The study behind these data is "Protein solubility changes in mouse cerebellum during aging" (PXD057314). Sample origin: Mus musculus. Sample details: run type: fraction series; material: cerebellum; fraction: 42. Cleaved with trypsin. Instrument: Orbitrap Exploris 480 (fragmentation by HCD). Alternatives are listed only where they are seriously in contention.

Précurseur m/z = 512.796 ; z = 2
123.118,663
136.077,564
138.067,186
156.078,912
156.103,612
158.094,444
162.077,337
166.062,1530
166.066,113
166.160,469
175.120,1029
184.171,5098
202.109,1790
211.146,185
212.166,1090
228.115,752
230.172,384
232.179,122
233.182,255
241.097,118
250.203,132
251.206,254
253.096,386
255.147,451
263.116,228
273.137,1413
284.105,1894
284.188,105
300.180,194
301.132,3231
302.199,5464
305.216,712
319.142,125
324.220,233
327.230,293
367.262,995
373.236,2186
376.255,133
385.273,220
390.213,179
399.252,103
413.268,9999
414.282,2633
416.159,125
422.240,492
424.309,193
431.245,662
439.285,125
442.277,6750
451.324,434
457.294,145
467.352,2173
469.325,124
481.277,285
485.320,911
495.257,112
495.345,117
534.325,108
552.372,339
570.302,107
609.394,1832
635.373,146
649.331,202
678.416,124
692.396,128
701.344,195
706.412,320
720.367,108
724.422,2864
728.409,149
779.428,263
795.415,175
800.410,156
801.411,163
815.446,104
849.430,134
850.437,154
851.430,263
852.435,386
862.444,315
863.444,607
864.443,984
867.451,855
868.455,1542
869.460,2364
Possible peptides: {"(tmtpro)-AGTTGSAR": "probable, 90%"}
Molecular formula: C35[13C]7H74N12[15N]2O15; Explained intensity: 4%; Taxon: Mus musculus; Neutral mass: 1023.577 Da
Peak identities:
158.094: y(1)-NH3
175.120: y(1)
305.216: intact tag
376.255: b(1)
390.213: y(4)
534.325: b(3)
635.373: b(4)
649.331: y(7)
692.396: b(5)
779.428: b(6)